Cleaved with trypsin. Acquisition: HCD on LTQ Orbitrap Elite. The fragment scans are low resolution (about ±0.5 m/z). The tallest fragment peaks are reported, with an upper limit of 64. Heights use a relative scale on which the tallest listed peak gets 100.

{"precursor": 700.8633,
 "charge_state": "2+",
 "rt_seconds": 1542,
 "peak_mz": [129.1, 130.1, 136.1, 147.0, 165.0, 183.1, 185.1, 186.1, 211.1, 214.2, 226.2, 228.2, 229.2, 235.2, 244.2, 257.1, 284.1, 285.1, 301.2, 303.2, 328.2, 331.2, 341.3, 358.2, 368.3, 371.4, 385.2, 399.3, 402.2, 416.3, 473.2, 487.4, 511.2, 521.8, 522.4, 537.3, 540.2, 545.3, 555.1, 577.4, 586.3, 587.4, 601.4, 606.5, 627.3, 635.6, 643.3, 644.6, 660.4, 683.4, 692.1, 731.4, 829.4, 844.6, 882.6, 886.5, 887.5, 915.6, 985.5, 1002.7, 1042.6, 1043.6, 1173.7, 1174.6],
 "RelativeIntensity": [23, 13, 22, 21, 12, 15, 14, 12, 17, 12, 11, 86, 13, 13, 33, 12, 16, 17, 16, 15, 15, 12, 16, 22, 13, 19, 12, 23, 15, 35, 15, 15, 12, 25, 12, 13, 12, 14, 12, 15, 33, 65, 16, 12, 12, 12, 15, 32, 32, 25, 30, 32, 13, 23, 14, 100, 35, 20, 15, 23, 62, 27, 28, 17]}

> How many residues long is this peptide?
Number of residues: 13.

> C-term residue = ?
That is lysine (K).

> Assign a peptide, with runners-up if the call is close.
* LNMGVGEVKDNPK [very strong]

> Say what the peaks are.
y1 +K 147.0 | y2 +P 244.2 | y3 +N 358.2 | y4 +D 473.2 | y5 +K 601.4 | y7 +EV 829.4 | y8 +G 886.5 | y9 +V 985.5 | y10 +G 1042.6 | y11 +M 1173.7 | y11²⁺ 587.4 | y12²⁺ +N 644.6 | b2 +LN 228.2 | b4 +MG 416.3 | y1-H2O 129.1 | y2-H2O 226.2 | b2-NH3 211.1 | b4-NH3 399.3 | a3 331.2 | a5 487.4 | y3-NH3 or b3-H2O 341.3 | y6-NH3 or b7-H2O 683.4 | precursor-H2O²⁺ 692.1 | y8+i 887.5 | y11+i 1174.6

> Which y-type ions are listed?
y1, y2, y3, y4, y5, y7, y8, y9, y10, y11 and y12.

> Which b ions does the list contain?
b2 and b4.

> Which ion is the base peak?
The annotation at m/z 886.5 is y8, which stands for the last 8 residues (GEVKDNPK), charge 1+.

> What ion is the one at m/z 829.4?
m/z 829.4 is assigned as y7, that is, the last 7 residues (EVKDNPK), charge 1+.